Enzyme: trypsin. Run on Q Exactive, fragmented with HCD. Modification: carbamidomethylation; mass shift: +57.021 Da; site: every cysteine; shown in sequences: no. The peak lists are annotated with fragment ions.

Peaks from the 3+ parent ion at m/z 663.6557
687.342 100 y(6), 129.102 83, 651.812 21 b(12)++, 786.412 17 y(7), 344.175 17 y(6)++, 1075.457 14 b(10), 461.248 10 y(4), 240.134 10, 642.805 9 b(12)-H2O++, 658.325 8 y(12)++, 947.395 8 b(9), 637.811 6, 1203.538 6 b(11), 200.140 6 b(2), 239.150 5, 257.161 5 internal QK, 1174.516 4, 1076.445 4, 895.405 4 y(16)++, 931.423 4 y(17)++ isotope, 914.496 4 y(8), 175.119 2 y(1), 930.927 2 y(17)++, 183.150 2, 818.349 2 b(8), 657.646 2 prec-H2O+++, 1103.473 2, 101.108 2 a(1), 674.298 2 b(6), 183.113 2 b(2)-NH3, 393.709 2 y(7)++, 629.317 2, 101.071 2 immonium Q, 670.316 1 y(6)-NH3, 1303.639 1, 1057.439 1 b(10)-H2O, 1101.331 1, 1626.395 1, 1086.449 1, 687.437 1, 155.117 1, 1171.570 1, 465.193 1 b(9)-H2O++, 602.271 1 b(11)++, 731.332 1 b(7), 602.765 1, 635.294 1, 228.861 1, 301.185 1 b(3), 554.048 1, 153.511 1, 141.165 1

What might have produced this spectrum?
KATEEDGSEQKVPEATNR - 99%

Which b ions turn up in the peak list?
b2, b3, b6, b7, b8, b9, b10, b11 and b12.

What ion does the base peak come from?
At m/z 687.342: y(6), corresponding to the last 6 residues (PEATNR), charge 1+.